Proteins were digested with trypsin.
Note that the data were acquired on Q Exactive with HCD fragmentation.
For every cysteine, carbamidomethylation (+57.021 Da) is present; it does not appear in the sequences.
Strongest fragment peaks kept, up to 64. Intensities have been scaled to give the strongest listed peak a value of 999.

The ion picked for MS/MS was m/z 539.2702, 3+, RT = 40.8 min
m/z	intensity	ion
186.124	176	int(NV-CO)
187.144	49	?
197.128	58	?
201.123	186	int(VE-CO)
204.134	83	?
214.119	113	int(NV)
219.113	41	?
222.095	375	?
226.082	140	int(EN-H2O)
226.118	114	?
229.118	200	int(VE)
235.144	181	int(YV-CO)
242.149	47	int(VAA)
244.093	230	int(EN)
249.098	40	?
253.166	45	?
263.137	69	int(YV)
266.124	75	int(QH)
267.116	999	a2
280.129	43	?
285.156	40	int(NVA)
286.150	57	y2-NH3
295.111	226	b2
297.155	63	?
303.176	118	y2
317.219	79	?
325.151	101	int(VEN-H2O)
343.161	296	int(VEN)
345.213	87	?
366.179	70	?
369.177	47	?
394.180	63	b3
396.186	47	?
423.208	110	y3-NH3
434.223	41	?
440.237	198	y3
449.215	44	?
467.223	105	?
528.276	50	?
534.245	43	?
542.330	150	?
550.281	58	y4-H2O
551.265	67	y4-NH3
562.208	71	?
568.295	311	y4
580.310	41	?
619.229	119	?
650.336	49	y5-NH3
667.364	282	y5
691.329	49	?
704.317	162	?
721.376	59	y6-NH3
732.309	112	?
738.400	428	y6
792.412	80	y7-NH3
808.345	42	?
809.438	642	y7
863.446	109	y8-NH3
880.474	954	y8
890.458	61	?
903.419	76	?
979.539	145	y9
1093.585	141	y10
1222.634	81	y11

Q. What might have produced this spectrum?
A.
- MYVENVAAAVQHQR (confidence 0.99)

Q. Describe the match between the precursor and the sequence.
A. Error in ppm: -3.0 (calculated m/z 539.2718).